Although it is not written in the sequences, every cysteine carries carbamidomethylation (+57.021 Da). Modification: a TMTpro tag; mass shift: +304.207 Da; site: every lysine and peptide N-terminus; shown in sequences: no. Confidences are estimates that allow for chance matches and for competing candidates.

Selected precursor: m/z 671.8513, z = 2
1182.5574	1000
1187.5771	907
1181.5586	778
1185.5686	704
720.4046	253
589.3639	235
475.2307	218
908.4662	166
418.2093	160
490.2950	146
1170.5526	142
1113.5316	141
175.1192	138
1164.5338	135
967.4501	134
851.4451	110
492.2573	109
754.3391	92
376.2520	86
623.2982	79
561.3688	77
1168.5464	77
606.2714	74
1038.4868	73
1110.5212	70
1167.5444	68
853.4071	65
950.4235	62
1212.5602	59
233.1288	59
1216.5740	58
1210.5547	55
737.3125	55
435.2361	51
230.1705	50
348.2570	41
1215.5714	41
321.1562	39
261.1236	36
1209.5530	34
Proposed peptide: ANVMMGPYR
ID confidence: confident
Runners-up: none found
Mods: only the fixed ones; Elemental formula: C52[13C]7H96N14[15N]2O15S2; Calculated mass: 1341.6858 Da; Precursor mass error: +1.7 ppm; Intensity explained: 35%; Cleavages seen: 7 of 8; Source protein: Vinculin (Vcl, Q64727); Species: Mus musculus; Neutral mass: 1341.688 Da; Order taken from the database: P7-Y8
Identified fragments:
720.4046 → b4
589.3639 → b3
475.2307 → y4-NH3
908.4662 → b6
418.2093 → y3-NH3
490.2950 → b2
175.1192 → y1
967.4501 → y8
851.4451 → b5
492.2573 → y4
754.3391 → y6
376.2520 → b1
623.2982 → y5
561.3688 → a3
606.2714 → y5-NH3
853.4071 → y7
950.4235 → y8-NH3
737.3125 → y6-NH3
435.2361 → y3
348.2570 → a1
321.1562 → y2-NH3

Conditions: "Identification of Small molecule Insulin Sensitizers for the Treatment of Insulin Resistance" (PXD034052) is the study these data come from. Species: Mus musculus. The protease used was trypsin. Precursors were fragmented using HCD; instrument: Orbitrap Eclipse.